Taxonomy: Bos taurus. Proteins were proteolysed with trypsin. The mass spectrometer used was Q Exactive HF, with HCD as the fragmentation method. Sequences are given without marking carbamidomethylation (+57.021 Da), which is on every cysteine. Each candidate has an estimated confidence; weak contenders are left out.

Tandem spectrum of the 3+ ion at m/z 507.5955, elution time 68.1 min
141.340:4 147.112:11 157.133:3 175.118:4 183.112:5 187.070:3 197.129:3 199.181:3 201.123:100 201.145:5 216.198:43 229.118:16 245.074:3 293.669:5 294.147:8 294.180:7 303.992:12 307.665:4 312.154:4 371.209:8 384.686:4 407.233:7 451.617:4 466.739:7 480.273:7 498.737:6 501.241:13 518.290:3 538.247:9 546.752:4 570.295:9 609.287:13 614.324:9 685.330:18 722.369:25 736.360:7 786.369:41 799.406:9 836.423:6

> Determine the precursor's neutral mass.
Take the m/z, subtract 1.00728, multiply what remains by 3, and you get 1519.765 Da.

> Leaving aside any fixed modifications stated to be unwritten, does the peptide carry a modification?
None.

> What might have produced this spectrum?
* TGRADIANLADEFK [0.99]

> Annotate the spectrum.
  147.112 y1
  294.180 y2
  307.665 b6^2
  501.241 b5
  538.247 y4
  609.287 y5
  614.324 b6
  722.369 y6
  799.406 b8
  836.423 y7

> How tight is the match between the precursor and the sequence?
Compared with the calculated m/z (507.5950), the error amounts to +1.1 ppm.

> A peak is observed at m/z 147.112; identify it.
Peak at m/z 147.112, assigned y1: the last residue (K), charge 1+.